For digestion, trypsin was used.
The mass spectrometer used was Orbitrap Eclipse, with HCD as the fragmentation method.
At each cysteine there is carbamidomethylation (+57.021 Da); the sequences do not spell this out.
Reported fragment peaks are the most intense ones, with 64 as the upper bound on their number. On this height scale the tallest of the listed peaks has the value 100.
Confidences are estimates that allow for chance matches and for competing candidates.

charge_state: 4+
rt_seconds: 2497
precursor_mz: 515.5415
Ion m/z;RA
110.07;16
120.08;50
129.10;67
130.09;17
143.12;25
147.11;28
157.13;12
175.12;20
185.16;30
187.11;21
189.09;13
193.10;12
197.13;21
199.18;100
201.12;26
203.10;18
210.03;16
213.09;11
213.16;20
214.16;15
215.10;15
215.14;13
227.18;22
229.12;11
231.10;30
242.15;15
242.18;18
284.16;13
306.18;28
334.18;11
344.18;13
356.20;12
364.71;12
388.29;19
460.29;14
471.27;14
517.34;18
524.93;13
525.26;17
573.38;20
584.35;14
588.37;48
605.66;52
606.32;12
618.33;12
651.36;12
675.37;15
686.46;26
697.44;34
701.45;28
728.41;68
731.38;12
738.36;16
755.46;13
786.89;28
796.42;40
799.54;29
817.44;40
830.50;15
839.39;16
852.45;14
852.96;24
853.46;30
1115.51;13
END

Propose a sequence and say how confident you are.
LIQLNQEKDFEIAELKK 99%

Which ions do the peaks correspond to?
y1 +K (147.11) | y3 +LK (388.29) | y4 +E (517.34) | y5 +A (588.37) | y6 +I (701.45) | y7 +E (830.50) | y11++ (675.37) | y13++ +NQ (796.42) | y14++ +L (852.96) | b2 +LI (227.18) | y1-H2O (129.10) | y1-NH3 (130.09) | b10-H2O++ (606.32) | a2 (199.18) | F immonium (120.08) | y14++ 13C (853.46)

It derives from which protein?
Thyroid hormone receptor interactor 11 (Trip11, B2RY51), residues 761 to 777.

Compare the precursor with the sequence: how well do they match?
The calculated m/z comes out at 515.5413, for an error of +0.4 ppm.